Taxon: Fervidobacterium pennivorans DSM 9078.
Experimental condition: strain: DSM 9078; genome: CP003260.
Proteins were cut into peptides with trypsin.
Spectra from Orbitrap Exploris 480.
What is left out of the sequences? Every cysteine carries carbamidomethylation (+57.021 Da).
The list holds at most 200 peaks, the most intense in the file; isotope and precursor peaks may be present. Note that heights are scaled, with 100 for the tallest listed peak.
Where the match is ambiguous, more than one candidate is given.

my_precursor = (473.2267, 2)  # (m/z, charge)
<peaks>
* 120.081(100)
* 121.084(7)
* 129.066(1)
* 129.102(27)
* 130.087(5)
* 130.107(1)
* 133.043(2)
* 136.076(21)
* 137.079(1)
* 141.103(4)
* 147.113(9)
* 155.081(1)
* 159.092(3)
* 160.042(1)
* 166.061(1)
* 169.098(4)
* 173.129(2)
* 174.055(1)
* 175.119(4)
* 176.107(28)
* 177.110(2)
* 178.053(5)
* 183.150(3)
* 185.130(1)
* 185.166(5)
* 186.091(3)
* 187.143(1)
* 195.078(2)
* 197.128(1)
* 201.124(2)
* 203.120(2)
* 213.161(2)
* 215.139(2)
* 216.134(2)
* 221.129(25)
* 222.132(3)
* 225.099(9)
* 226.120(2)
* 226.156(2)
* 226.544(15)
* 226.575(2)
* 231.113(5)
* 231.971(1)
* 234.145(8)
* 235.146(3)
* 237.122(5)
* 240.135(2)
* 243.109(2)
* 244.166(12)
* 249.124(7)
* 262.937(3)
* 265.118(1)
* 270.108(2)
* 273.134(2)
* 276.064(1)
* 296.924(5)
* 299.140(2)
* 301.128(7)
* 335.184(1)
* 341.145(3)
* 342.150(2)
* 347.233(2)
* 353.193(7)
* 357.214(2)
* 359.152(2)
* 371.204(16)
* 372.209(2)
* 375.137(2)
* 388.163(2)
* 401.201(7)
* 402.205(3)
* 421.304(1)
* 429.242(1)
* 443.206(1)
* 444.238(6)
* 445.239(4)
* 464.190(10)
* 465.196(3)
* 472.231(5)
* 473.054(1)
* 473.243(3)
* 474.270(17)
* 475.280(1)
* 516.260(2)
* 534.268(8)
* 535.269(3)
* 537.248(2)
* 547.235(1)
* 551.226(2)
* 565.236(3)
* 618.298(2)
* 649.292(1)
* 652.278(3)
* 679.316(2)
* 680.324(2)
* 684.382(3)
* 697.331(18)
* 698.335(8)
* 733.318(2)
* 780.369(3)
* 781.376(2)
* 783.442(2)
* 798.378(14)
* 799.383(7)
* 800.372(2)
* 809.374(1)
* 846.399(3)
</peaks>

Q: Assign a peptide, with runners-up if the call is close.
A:
1. FTYYHSK, very high

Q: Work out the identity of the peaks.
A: 120.08 -> imm F | 121.08 -> imm F+i | 129.10 -> y1-H2O | 130.09 -> y1-NH3 | 130.11 -> y1-H2O+i | 136.08 -> imm Y | 137.08 -> imm Y+i | 147.11 -> y1 | 216.13 -> y2-H2O | 221.13 -> a2 | 222.13 -> a2+i | 225.10 -> int. HS | 231.11 -> b2-H2O | 234.15 -> y2 | 235.15 -> y2+i | 237.12 -> int. TY-CO | 249.12 -> b2 | 265.12 -> int. TY | 273.13 -> int. YH-CO | 301.13 -> int. YH | 353.19 -> y3-H2O | 371.20 -> y3 | 372.21 -> y3+i | 388.16 -> int. YHS | 464.19 -> int. YYH | 465.20 -> int. YYH+i | 516.26 -> y4-H2O | 534.27 -> y4 | 535.27 -> y4+i | 551.23 -> int. YYHS | 565.24 -> int. TYYH | 679.32 -> y5-H2O | 697.33 -> y5 | 698.34 -> y5+i | 780.37 -> y6-H2O | 781.38 -> y6-H2O+i | 798.38 -> y6 | 799.38 -> y6+i

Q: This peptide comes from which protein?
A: ABC-type dipeptide transport system, periplasmic component (Ferpe_0761, H9UBI5), residues 512 to 518.

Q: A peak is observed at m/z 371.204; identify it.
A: Ion: y3. m/z: 371.204. Corresponds to the last 3 residues (HSK), charge 1+.

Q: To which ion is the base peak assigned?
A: The peak at m/z 120.081 is imm F: the immonium ion of phenylalanine.

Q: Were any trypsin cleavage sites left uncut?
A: Missed sites: 0.